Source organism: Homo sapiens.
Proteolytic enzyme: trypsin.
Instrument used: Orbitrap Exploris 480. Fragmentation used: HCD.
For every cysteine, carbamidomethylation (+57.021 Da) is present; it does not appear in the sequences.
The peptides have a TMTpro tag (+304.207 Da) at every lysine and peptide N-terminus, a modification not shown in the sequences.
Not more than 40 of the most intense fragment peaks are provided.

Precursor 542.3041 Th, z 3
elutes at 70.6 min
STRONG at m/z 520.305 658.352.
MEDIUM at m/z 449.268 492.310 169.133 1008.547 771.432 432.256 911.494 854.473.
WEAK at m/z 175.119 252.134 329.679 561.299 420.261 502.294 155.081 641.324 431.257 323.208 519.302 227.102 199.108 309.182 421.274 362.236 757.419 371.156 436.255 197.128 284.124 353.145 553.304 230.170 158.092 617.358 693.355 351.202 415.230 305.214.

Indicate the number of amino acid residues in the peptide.
Residues: 14.

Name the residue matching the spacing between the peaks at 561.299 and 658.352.
A residue mass of 97.053, that of proline (P), matches the observed gap of 97.053.

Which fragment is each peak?
int PG at 155.081 | y1-17 at 158.092 | int PV-28 at 169.133 | y1 at 175.119 | int PV at 197.128 | int PE-28 at 199.108 | int PE at 227.102 | int PPG at 252.134 | int PEG at 284.124 | cleaved tag at 305.214 | y6^2+ at 329.679 | int PGPV at 351.202 | b1 at 362.236 | int PEGS at 371.156 | y4-17 at 415.230 | a2 at 421.274 | b2-18 at 431.257 | y4 at 432.256 | b2 at 449.268 | a3 at 492.310 | b3-18 at 502.294 | b3 at 520.305 | y11^2+ at 553.304 | y5 at 561.299 | b4 at 617.358 | y6-17 at 641.324 | y6 at 658.352 | y7 at 757.419 | b6 at 771.432 | y8 at 854.473 | y9 at 911.494 | y10 at 1008.547

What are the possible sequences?
#1 GSAPPGPVPEGSIR: 99%

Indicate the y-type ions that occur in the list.
y1, y4, y5, y6, y7, y8, y9, y10 and y11.

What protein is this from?
Glutathione S-transferase omega-1 (GSTO1, P78417), residues 12 to 25.

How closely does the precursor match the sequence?
Calculation gives m/z 542.3041, hence an error of 0.0 ppm.

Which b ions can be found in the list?
b1, b2, b3, b4 and b6.